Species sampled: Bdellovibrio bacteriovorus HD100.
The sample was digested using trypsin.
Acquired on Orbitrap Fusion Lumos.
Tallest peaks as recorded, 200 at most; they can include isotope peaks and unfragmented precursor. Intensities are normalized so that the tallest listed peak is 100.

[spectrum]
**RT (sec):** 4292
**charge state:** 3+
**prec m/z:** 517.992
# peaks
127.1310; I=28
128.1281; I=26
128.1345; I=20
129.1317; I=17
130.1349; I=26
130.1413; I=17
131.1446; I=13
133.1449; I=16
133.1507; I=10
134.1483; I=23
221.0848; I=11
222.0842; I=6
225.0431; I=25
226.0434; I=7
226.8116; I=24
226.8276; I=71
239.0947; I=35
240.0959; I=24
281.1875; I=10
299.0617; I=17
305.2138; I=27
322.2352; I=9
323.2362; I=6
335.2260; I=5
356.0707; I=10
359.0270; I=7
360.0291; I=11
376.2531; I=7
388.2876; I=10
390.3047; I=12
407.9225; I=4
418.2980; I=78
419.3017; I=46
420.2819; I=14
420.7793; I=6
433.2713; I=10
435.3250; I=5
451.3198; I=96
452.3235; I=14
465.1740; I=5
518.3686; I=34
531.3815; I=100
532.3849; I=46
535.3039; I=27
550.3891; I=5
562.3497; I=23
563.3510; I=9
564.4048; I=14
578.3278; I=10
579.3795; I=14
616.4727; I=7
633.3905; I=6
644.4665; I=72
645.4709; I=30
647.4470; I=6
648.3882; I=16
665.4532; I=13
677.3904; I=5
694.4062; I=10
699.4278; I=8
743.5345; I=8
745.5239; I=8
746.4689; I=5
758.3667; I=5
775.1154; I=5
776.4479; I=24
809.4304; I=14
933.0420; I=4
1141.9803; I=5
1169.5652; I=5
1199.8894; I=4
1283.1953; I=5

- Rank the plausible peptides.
  (+304.21)-ILIVDDQK(+304.21)
How sure: high, 99%

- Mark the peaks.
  {"127.1310": "tag reporter", "128.1281": "tag reporter", "128.1345": "tag reporter", "129.1317": "tag reporter", "130.1349": "tag reporter", "130.1413": "tag reporter", "131.1446": "tag reporter", "133.1449": "tag reporter", "133.1507": "tag reporter", "134.1483": "tag reporter", "305.2138": "intact tag", "390.3047": "a1", "418.2980": "b1", "419.3017": "b1 isotope", "451.3198": "y1", "452.3235": "y1 isotope", "531.3815": "b2", "532.3849": "b2 isotope", "562.3497": "y2-NH3", "563.3510": "y2-NH3 isotope", "579.3795": "y2", "616.4727": "a3", "644.4665": "b3", "645.4709": "b3 isotope", "694.4062": "y3", "743.5345": "b4", "809.4304": "y4"}

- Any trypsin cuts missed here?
  Zero.